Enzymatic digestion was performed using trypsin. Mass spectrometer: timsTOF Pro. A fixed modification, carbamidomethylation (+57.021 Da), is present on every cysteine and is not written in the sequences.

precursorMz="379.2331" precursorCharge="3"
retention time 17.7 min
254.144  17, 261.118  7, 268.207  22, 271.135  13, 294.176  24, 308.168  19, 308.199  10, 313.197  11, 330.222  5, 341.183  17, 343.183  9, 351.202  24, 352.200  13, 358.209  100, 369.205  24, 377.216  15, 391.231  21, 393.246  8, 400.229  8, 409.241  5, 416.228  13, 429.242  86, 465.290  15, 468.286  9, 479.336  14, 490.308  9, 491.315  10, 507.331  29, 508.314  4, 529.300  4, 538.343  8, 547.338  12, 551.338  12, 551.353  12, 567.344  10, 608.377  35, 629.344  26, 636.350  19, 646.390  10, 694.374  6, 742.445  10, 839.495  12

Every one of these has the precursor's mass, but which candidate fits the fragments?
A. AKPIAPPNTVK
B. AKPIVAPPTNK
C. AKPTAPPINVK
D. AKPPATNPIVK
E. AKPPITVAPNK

E, that is, AKPPITVAPNK.

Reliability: near certain
Explained peaks:
int. PPI 308.199
y(3)-NH3+ 341.183
y(3)+ 358.209
b(4)-NH3+ 377.216
int. PPIT 409.241
y(4)+ 429.242
a(5)+ 479.336
b(5)-NH3+ 490.308
b(5)+ 507.331
int. PPITV 508.314
b(6)+ 608.377
y(7)+ 742.445
y(8)+ 839.495